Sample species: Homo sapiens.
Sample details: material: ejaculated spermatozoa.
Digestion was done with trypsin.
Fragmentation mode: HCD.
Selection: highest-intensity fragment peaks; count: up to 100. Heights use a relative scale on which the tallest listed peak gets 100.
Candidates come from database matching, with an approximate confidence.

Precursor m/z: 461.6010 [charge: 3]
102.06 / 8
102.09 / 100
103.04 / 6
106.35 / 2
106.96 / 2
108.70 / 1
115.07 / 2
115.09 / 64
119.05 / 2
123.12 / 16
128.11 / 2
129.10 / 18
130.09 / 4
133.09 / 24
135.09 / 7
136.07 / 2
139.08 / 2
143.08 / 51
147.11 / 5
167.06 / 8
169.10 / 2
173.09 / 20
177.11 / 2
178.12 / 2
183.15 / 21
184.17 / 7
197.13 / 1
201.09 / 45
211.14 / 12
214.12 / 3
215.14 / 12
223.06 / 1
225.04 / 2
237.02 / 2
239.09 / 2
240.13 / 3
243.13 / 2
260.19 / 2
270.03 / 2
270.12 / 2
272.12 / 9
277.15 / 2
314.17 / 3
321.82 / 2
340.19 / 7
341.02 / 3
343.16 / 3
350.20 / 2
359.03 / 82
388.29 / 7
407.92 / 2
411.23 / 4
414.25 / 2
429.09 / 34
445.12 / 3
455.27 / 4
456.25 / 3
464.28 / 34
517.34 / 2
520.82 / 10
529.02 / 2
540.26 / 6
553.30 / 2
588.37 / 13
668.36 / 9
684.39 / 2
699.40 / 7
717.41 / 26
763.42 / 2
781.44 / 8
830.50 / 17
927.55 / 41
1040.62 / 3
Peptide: AAAELPLEAEKIK
Confidence in the match: secure, 99%
Molecular formula: C62H107N15O20
Calculated monoisotopic mass: 1381.7817 Da
Mass error: -0.4 ppm
Share of listed intensity explained: 44%
Observed mass: 1381.781 Da
Assigned peaks: 115.09 is a2+, 143.08 is b2+, 927.55 is y8+, 464.28 is y8++, 717.41 is y6+, 129.10 is y1-H2O+, 830.50 is y7+, 588.37 is y5+, 520.82 is y9++, 668.36 is internal PLEAEK, 272.12 is internal AAE, 102.06 is E immonium, 340.19 is internal ELP, 388.29 is y3+, 699.40 is y6-H2O+, 540.26 is internal PLEAE, 147.11 is y1+, 130.09 is y1-NH3+, 411.23 is internal AELP, 455.27 is y8-H2O++, 456.25 is b5+, 314.17 is internal AEL, 1040.62 is y9+, 214.12 is b3+, 343.16 is b4+, 260.19 is y2+, 517.34 is y4+, 350.20 is y6-H2O++, 553.30 is b6+